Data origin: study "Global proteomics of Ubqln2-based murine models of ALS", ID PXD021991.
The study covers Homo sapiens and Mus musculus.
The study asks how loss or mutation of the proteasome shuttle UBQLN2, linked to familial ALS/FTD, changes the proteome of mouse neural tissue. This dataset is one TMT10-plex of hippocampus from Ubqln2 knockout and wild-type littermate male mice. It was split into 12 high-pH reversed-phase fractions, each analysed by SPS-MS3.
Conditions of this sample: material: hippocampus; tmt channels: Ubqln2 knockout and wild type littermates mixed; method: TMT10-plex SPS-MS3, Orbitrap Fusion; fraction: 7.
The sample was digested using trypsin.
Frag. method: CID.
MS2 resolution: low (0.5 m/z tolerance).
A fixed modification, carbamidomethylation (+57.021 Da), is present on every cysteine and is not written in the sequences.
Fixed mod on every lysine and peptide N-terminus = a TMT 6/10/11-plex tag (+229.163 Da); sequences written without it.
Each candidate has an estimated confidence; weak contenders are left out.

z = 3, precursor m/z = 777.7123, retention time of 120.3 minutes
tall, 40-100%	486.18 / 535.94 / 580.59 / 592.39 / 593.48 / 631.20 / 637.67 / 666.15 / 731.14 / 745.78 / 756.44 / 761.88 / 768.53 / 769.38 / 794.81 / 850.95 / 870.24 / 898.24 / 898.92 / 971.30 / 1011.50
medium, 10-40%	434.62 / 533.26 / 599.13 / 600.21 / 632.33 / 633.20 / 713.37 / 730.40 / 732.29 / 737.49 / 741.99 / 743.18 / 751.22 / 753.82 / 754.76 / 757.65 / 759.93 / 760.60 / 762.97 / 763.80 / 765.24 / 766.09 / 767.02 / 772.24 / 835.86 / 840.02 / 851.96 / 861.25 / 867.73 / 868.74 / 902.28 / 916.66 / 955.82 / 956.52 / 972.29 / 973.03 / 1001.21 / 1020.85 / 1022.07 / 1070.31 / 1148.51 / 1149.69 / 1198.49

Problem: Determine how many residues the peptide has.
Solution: Length: 17 residues.

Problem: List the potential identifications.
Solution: ADSEVHWEFEQIQDNVR
Confidence in the match: confident, 99%

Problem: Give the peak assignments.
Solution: 631.20 [y5] | 1148.51 [y9] | 731.14 [b5] | 434.62 [b6^2] | 592.39 [b8^2] | 666.15 [b9^2] | 730.40 [b10^2] | 794.81 [b11^2] | 713.37 [b5-H2O] | 1149.69 [y9+i]

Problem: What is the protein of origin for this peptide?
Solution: Solute carrier family 2, facilitated glucose transporter member 6 (Slc2a6, Q3UDF0, Mus musculus), residues 238 to 254.

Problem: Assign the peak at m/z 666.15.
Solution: What appears at m/z 666.15 is b9^2, namely the first 9 residues (ADSEVHWEF), charge 2+.

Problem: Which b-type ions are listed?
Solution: b5, b6, b8, b9, b10 and b11.